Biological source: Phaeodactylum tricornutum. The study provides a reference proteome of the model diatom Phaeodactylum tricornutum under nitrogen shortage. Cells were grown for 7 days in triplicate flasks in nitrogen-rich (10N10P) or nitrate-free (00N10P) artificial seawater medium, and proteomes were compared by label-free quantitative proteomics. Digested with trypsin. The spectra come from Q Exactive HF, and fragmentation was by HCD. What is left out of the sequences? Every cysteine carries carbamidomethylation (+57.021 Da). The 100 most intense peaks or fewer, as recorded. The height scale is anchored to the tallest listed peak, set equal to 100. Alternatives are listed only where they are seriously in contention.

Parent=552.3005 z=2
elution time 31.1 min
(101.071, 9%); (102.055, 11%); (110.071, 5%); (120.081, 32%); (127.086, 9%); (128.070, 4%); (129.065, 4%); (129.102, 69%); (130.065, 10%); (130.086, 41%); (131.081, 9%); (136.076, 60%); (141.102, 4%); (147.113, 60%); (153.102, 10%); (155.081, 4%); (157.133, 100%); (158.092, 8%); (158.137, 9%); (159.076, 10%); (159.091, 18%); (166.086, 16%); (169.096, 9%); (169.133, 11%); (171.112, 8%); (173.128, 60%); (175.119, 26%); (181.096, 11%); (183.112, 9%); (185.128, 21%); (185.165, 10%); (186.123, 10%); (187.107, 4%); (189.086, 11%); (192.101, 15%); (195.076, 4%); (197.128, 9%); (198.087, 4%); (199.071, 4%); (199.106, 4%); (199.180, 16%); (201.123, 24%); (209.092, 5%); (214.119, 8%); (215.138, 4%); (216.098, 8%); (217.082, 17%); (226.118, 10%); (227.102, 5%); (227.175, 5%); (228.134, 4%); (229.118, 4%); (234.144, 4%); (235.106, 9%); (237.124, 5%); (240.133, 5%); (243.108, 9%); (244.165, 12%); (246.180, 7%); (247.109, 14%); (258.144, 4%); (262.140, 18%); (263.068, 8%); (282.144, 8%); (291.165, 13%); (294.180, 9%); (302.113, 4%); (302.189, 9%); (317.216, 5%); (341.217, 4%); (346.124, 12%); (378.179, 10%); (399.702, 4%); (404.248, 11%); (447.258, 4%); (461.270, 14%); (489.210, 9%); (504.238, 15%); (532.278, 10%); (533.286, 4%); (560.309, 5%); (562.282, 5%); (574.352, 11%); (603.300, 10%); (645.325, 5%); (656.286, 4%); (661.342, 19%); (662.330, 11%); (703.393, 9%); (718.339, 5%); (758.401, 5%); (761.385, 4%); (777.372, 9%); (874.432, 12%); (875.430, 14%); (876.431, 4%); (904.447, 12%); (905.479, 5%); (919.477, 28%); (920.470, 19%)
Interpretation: AISEELGSAVK, 99%
Mods: none | Calculated mass: 1102.5870 Da | Precursor mass error: -0.5 ppm | Bond coverage: 8 of 10 | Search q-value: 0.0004 | Source protein: Dihydrolipoamide acetyltransferase component of pyruvate dehydrogenase complex (DHLTA_1, B7FP61) | Residues: 379-389 | Taxon: Phaeodactylum tricornutum | Neutral mass: 1102.586 Da | Order not fixed by the main ion series: A1-I2, S3-E4
Fragment ions: 102.055 [imm E], 129.102 [y1-H2O], 130.086 [y1-NH3], 147.113 [y1], 157.133 [a2], 158.137 [a2 isotope], 185.128 [b2], 198.087 [internal GSA-H2O], 216.098 [internal GSA], 240.133 [internal LGS-H2O], 244.165 [a3], 246.180 [y2], 258.144 [internal LGS], 317.216 [y3], 346.124 [internal SEE], 404.248 [y4], 461.270 [y5], 574.352 [y6], 703.393 [y7], 919.477 [y9]